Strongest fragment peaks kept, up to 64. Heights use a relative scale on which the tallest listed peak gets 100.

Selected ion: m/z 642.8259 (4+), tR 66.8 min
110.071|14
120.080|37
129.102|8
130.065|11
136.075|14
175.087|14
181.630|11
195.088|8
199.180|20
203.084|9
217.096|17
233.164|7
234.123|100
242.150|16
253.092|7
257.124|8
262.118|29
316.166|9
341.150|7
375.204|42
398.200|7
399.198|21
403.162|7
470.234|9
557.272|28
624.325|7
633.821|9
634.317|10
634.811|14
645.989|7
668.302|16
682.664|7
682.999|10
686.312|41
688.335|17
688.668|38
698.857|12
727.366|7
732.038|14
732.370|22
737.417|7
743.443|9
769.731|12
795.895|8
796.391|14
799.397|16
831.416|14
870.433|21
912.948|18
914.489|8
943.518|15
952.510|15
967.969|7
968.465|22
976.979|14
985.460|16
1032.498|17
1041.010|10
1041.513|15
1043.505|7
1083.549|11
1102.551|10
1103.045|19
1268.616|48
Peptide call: NFLIQQYAGHKPSVDAIESAHDK
Assignment confidence: near certain, 99%
Mods: none; Formula: C114H174N32O36; Calculated mass: 2567.2769 Da; Precursor mass error: -0.9 ppm; Measured neutral mass: 2567.274 Da
Ions assigned: 110.071 imm. H; 120.080 imm. F; 129.102 y1-H2O; 136.075 imm. Y; 195.088 internal-GH; 234.123 a2; 242.150 internal-IQ; 253.092 internal-HD; 257.124 internal-QQ; 262.118 b2; 375.204 b3; 399.198 y3; 470.234 y4; 557.272 y5; 634.811 y12^2; 668.302 y6-H2O; 686.312 y6; 698.857 y13^2; 732.038 y20^3; 732.370 y20^3 iso1; 769.731 b21^3; 795.895 y15^2; 796.391 y15^2 iso1; 799.397 y7; 831.416 y16^2; 870.433 y8; 912.948 y17^2; 967.969 y18-H2O^2; 968.465 y18-NH3^2; 976.979 y18^2; 985.460 y9; 1032.498 y19-NH3^2; 1041.010 y19^2; 1041.513 b19-NH3^2; 1268.616 y12

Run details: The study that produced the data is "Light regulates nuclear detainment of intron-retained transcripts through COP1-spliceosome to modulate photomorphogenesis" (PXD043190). The sample was prepared from Arabidopsis thaliana. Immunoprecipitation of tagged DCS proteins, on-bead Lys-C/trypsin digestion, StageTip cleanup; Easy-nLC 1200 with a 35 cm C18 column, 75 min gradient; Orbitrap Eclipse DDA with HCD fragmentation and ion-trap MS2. Recorded for this sample: genotype: DCS3 overexpression (HA tag); treatment: immunoprecipitation bait DCS3 (HA tag). Digested with trypsin. Spectra were acquired by HCD fragmentation.